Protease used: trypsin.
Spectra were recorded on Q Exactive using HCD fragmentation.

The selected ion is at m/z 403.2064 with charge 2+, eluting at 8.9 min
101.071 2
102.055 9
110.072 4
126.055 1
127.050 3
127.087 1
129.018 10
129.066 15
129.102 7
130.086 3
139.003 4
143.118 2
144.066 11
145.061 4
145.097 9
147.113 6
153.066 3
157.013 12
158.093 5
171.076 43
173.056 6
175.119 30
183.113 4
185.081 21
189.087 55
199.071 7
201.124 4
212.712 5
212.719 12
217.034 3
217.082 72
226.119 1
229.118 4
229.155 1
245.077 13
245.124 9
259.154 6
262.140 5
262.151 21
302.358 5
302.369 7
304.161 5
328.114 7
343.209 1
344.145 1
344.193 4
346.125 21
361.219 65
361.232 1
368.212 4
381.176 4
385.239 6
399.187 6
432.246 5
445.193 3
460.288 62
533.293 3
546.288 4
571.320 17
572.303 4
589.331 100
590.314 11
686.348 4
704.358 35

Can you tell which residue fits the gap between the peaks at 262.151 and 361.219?
A residue mass of 99.068, that of valine (V), matches the observed gap of 99.068.

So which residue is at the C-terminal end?
Arginine (R).

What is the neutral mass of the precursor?
Using (m/z − 1.00728) × 2, the mass is 804.398 Da.

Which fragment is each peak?
| m/z | ion |
|---|---|
| 102.055 | imm. E |
| 158.093 | y1-NH3 |
| 175.119 | y1 |
| 189.087 | a2 |
| 199.071 | b2-H2O |
| 201.124 | int. EV-CO |
| 217.082 | b2 |
| 229.118 | int. EV |
| 245.077 | int. DE |
| 245.124 | y2-NH3 |
| 262.151 | y2 |
| 328.114 | b3-H2O |
| 343.209 | y3-H2O |
| 344.145 | int. DEV |
| 344.193 | y3-NH3 |
| 346.125 | b3 |
| 361.219 | y3 |
| 445.193 | b4 |
| 460.288 | y4 |
| 571.320 | y5-H2O |
| 572.303 | y5-NH3 |
| 589.331 | y5 |
| 686.348 | y6-H2O |
| 704.358 | y6 |

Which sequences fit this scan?
TDEVVSR
Probability correct: 0.99
Not ruled out: nothing close

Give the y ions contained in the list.
y1, y2, y3, y4, y5 and y6.

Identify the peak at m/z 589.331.
m/z 589.331 is labelled y5, which refers to the last 5 residues (EVVSR), charge 1+.

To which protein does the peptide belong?
Efflux pump membrane transporter (C3928_12930, A0A2S6EWC1), residues 596 to 602; it is shared, with other genes numbering 4.

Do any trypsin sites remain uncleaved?
None present.